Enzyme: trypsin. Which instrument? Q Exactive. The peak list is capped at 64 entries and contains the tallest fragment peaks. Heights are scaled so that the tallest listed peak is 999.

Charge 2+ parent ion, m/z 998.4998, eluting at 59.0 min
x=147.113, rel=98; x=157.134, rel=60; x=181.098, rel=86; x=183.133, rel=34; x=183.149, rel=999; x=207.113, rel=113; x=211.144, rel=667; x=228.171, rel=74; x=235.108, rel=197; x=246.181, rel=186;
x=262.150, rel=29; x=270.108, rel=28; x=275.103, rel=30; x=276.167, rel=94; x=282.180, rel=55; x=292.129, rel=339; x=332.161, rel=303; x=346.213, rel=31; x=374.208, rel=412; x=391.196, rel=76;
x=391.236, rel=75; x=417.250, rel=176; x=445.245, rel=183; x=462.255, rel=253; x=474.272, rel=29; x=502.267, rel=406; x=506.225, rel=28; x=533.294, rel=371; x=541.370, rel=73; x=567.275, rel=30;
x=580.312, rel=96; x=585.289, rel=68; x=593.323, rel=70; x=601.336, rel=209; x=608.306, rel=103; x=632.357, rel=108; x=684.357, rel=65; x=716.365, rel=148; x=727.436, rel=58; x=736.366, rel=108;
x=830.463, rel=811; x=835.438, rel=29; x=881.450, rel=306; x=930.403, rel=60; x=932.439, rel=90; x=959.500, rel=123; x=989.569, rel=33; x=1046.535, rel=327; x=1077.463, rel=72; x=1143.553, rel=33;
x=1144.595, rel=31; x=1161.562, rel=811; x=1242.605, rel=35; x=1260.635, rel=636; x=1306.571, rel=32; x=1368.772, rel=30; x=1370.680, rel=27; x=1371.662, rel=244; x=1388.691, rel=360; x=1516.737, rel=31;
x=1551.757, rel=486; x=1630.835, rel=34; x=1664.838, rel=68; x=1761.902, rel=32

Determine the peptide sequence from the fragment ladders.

The precursor ion at m/z 998.4998 carries charge 2+, so its neutral mass is 1994.985 Da.

Reading from the C-terminal end, the y series starts at water plus a proton (19.018):
y1 147.113: +128.095 = K
y2 246.181: +99.068 = V
y4 462.255: +216.074 = possibly D + T, or E + S
y5 533.294: +71.039 = A
y6 632.357: +99.063 = V
y8 830.463: +198.106 = possibly P + T
y9 959.500: +129.037 = E
y10 1046.535: +87.035 = S
y11 1161.562: +115.027 = D
y12 1260.635: +99.073 = V
y13 1388.691: +128.056 = Q
y14 1551.757: +163.066 = Y
y15 1664.838: +113.081 = L/I
y16 1761.902: +97.064 = P
MH+ - last y ion: 234.09 = possibly A + Y, or F + S

b series, read from the N-terminus, beginning at a proton (1.007):
b2 235.108: +234.101 = possibly A + Y, or F + S, or H + P
b3 332.161: +97.053 = P
b4 445.245: +113.084 = L/I
b5 608.306: +163.061 = Y
b6 736.366: +128.060 = Q
b7 835.438: +99.072 = V

Sequence with mass gaps: [234.101 Da]PLYQVDSE[198.106 Da]VA[216.074 Da]VK. Mass does not tell L from I, so L stands for either.

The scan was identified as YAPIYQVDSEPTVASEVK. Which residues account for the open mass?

234.101 = YA (calculated 234.100)
198.106 = PT (calculated 198.100)
216.074 = SE (calculated 216.075)
The whole peptide comes to 1994.984 Da, against 1994.985 measured.

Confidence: high, 99%
Assignments: 147.113: y1; 183.149: internal PI-CO; 207.113: a2; 211.144: internal PI; 228.171: y2-H2O; 235.108: b2; 246.181: y2; 282.180: internal API; 292.129: internal YQ; 332.161: b3; 374.208: internal PIY; 391.196: internal YQV; 417.250: a4; 445.245: b4; 462.255: y4; 502.267: internal PIYQ; 506.225: internal YQVD; 533.294: y5; 580.312: a5; 585.289: internal PTVASE; 601.336: internal PIYQV; 608.306: b5; 632.357: y6; 716.365: internal PIYQVD; 736.366: b6; 830.463: y8; 835.438: b7; 881.450: y16^2; 959.500: y9; 1046.535: y10; 1143.553: y11-H2O; 1161.562: y11; 1260.635: y12; 1370.680: y13-H2O; 1371.662: y13-NH3; 1388.691: y13; 1516.737: b14-H2O; 1551.757: y14; 1664.838: y15; 1761.902: y16